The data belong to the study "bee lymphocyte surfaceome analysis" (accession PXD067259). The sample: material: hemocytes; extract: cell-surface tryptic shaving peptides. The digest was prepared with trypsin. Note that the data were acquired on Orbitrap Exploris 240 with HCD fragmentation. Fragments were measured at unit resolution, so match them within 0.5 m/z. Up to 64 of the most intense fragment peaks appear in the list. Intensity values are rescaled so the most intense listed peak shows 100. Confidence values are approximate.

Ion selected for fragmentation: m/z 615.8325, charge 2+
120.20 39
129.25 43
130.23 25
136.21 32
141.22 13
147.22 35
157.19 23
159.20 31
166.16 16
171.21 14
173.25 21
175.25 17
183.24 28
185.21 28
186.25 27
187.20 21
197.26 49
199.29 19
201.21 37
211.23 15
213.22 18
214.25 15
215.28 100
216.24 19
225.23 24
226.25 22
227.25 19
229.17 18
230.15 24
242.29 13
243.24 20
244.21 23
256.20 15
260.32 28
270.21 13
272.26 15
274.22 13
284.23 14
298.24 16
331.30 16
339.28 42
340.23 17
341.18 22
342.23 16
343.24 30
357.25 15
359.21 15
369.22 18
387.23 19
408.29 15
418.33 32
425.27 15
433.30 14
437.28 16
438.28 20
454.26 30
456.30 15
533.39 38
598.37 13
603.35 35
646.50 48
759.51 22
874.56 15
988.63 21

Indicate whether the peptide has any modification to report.
No reportable modification.

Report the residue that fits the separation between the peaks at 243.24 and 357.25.
The spacing comes out at 114.01. That corresponds to asparagine (N), residue mass 114.04.

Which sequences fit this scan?
ELNDLLDSALK - high

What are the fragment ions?
147.22 y1, 260.32 y2, 331.30 y3, 418.33 y4, 533.39 y5, 646.50 y6, 759.51 y7, 874.56 y8, 988.63 y9, 243.24 b2, 357.25 b3, 129.25 y1-H2O, 242.29 y2-H2O, 225.23 b2-H2O, 339.28 b3-H2O, 454.26 b4-H2O, 215.28 a2